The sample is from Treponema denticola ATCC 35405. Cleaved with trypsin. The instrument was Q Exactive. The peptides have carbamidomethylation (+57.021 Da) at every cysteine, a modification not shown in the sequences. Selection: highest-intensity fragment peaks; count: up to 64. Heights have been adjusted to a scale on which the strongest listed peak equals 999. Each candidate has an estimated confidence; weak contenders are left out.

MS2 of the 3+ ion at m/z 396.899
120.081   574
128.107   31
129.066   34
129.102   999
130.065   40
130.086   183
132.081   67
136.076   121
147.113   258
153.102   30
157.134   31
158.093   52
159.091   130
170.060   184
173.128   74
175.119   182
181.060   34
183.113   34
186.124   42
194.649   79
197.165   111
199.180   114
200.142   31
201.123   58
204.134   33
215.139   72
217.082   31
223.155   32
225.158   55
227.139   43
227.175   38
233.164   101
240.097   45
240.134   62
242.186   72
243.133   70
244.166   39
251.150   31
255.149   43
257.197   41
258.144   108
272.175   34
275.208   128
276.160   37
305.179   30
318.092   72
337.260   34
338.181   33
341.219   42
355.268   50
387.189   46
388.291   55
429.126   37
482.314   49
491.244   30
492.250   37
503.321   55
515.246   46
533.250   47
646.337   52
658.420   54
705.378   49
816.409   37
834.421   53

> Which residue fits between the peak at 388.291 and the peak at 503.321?
gap=115.030; residue=aspartate (D); residue mass=115.027

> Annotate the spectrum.
147.113 (y1 +K); 275.208 (y2 +K); 388.291 (y3 +L); 194.649 (y3(2+)); 503.321 (y4 +D); 705.378 (y6 +SD); 834.421 (y7 +E); 242.186 (b2 +KL); 355.268 (b3 +I); 129.102 (y1-H2O); 130.086 (y1-NH3); 257.197 (y2-H2O); 816.409 (y7-H2O); 225.158 (b2-NH3); 337.260 (b3-H2O); 318.092 (internal SDD)

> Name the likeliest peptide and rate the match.
KLIESDDLKK
Estimated confidence: very strong, 99%

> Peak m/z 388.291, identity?
The signal at m/z 388.291 corresponds to y3, namely the last 3 residues (LKK), charge 1+.

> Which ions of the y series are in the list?
y1, y2, y3, y4, y6 and y7.